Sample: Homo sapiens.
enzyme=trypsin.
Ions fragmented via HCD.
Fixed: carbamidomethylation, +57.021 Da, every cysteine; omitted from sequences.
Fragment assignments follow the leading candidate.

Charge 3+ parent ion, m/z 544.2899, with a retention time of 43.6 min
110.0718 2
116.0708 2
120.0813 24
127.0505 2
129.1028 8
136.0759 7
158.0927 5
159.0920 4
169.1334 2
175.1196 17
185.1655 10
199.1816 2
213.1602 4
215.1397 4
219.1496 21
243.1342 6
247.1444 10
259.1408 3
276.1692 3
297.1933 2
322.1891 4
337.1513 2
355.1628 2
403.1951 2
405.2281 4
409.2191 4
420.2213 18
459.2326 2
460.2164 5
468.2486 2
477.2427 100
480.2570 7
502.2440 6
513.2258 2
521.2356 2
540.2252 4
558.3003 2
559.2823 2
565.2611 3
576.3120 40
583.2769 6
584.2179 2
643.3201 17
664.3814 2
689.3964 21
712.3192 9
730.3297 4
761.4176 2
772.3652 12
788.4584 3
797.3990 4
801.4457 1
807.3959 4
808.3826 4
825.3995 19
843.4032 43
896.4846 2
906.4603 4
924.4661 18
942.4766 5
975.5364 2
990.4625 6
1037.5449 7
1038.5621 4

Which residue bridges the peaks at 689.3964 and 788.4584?
The observed gap, 99.0620, agrees with the residue mass of valine (V), 99.0684.

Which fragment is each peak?
175.1196 is y1 +R, 276.1692 is y2 +T, 420.2213 is y4 +GS, 477.2427 is y5 +G, 576.3120 is y6 +V, 689.3964 is y7 +L, 788.4584 is y8 +V, 730.3297 is b6, 843.4032 is b7 +I, 942.4766 is b8 +V, 158.0927 is y1-NH3, 259.1408 is y2-NH3, 403.1951 is y4-NH3, 459.2326 is y5-H2O, 460.2164 is y5-NH3, 558.3003 is y6-H2O, 559.2823 is y6-NH3, 355.1628 is b3-H2O, 468.2486 is b4-H2O, 583.2769 is b5-H2O, 712.3192 is b6-H2O, 825.3995 is b7-H2O, 924.4661 is b8-H2O, 1037.5449 is b9-H2O, 185.1655 is int IV-CO, 213.1602 is int IV, 215.1397 is int EI-CO, 243.1342 is int EI

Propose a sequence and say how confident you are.
- [+42.0106]-KSDIDEIVLVGGSTR (very likely)